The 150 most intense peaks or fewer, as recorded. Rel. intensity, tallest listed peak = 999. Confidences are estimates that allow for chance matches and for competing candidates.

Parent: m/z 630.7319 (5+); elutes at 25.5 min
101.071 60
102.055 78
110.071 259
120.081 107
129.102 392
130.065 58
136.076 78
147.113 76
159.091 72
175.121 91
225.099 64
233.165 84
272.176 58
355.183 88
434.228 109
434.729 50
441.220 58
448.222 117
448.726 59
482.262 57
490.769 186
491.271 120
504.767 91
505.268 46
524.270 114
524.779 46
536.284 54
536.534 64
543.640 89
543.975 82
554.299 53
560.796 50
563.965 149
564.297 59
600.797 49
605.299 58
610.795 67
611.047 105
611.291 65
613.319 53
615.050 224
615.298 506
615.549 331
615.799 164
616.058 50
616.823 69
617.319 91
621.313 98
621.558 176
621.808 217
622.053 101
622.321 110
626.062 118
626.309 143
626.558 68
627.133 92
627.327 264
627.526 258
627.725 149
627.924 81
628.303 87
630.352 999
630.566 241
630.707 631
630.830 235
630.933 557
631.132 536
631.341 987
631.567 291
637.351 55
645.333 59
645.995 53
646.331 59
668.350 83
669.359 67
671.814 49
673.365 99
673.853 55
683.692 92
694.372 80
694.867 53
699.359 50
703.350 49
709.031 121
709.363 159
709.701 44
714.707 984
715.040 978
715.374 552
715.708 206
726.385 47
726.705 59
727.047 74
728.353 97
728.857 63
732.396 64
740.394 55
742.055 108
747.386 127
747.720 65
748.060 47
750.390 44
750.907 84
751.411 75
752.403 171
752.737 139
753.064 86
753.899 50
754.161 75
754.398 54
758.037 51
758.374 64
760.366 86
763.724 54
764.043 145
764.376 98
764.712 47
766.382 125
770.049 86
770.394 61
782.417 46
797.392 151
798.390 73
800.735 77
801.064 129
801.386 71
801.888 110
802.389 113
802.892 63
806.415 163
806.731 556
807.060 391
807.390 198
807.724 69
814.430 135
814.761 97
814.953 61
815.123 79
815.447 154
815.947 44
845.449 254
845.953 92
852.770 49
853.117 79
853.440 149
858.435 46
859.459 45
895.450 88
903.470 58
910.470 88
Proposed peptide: HSLKQDWIPVREKQDLEHLENLHER
Confidence: 99%
PTMs: none | Calculated mass: 3148.6166 Da | Intensity explained: 29% | From protein: Non-specific serine/threonine protein kinase (Amuc_1769, B2UMN1)
Assigned peaks: 101.071 imm(Q), 102.055 imm(E), 110.071 imm(H), 159.091 imm(W), 175.121 y1, 225.099 b2, 355.183 b6++, 441.220 y3, 448.222 b7++, 448.726 b7++ iso1, 504.767 b8++, 505.268 b8++ iso1, 524.270 y8++, 554.299 y4, 627.133 p-H2O^5, 627.327 p-NH3^5, 627.526 p-NH3^5 iso1, 627.725 p-NH3^5 iso2, 627.924 p-NH3^5 iso3, 645.333 y10++, 668.350 y5, 669.359 y5 iso1, 714.707 y17+++, 715.040 y17+++ iso1, 715.374 y17+++ iso2, 715.708 y17+++ iso3, 747.386 b18+++, 747.720 b18+++ iso1, 748.060 b18+++ iso2, 752.403 y18+++, 752.737 y18+++ iso1, 797.392 y6, 798.390 y6 iso1, 814.430 y19+++, 814.761 y19+++ iso1, 852.770 y20+++, 895.450 b7, 910.470 y7

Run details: Species of origin: Akkermansia muciniphila ATCC BAA-835. Recorded for this sample: strain: MucT (ATCC BAA-835); material: cells; medium: basal medium; treatment: vehicle control; time: 12 h. Digest: trypsin. Note that the data were acquired on Orbitrap Exploris 480 with HCD fragmentation.